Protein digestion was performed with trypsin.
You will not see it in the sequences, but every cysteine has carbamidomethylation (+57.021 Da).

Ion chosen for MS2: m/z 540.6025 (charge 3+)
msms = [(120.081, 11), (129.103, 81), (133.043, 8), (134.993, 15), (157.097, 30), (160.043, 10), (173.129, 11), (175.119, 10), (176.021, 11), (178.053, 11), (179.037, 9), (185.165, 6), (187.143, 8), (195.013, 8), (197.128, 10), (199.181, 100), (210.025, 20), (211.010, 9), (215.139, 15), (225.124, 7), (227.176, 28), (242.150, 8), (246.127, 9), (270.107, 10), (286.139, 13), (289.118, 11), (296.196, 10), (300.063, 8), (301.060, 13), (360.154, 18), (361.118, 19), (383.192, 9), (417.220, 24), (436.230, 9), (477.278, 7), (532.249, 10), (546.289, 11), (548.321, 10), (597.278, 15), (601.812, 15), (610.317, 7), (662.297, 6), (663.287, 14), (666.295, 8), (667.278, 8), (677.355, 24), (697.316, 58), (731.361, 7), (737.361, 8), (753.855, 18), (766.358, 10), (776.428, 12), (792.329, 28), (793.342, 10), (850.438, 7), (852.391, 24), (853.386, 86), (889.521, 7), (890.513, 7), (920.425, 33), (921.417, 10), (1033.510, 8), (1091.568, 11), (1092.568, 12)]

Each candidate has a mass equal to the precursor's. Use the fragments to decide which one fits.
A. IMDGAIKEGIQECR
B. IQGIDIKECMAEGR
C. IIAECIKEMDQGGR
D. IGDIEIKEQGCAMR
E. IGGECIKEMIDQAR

Option: C; peptide: IIAECIKEMDQGGR. Ion types: b and y; matched: 3 for A, 3 for B, 11 for C, 3 for D and 2 for E.

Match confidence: 0.99
Assignments: [(133.043, "immonium C(cam)"), (175.119, "y1"), (199.181, "a2"), (227.176, "b2"), (361.118, "AEC internal"), (417.220, "y4"), (532.249, "y5"), (597.278, "y10^2+"), (663.287, "y6"), (697.316, "y12^2+"), (753.855, "y13^2+"), (792.329, "y7"), (920.425, "y8"), (1033.510, "y9")]
Probable co-eluting peptide: GVEIQSDLVEASKSR (3+), giving b2 157.097, b3 286.139, y4 477.278, y6 677.355, y7 776.428, y10 1091.568